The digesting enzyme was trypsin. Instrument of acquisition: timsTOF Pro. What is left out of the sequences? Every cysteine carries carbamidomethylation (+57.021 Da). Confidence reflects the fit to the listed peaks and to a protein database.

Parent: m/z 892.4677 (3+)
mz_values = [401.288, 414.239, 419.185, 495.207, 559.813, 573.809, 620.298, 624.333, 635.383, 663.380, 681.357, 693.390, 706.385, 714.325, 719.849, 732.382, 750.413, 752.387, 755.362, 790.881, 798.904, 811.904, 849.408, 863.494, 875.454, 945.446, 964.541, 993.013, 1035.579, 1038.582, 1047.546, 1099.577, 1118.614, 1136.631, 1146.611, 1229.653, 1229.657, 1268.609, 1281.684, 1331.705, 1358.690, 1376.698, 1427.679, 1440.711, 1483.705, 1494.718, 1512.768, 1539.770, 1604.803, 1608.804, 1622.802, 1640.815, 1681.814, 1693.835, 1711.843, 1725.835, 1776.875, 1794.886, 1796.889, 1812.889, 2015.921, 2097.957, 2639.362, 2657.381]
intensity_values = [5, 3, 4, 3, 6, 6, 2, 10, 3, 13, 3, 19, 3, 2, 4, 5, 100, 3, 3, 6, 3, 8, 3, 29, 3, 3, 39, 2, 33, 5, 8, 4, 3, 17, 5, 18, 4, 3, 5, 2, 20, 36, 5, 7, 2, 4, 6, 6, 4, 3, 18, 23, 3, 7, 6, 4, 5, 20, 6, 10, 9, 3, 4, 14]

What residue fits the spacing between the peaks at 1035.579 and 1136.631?
Between the peaks lies a gap of 101.052, matching threonine (T), for which the residue mass is 101.048.

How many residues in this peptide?
It has 24 residues.

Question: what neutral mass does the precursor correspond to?
First m/z − 1.00728, then × 3: 2674.381 Da.

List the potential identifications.
1. LAVELHPTGEVTEYTATIGYELLR (confidence 0.99)

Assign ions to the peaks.
401.288	y3
693.390	y5
750.413	y6
863.494	y7
964.541	y8
1035.579	y9
1136.631	y10
663.380	b6
1047.546	b10
1146.611	b11
573.809	b11^2+
624.333	b12^2+
1376.698	b13
1539.770	b14
1640.815	b15
1711.843	b16
1812.889	b17
1118.614	y10-H2O
559.813	y10-H2O^2+
1281.684	y11-H2O
1796.889	y16-H2O
1229.653	b12-H2O
1358.690	b13-H2O
1622.802	b15-H2O
811.904	b15-H2O^2+
1693.835	b16-H2O
1794.886	b17-H2O
635.383	a6
495.207	int TEYT

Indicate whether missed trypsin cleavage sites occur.
None present.

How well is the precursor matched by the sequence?
Referenced to the computed m/z of 892.4691, the error is -1.5 ppm.

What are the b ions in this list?
b6, b10, b11, b12, b13, b14, b15, b16 and b17.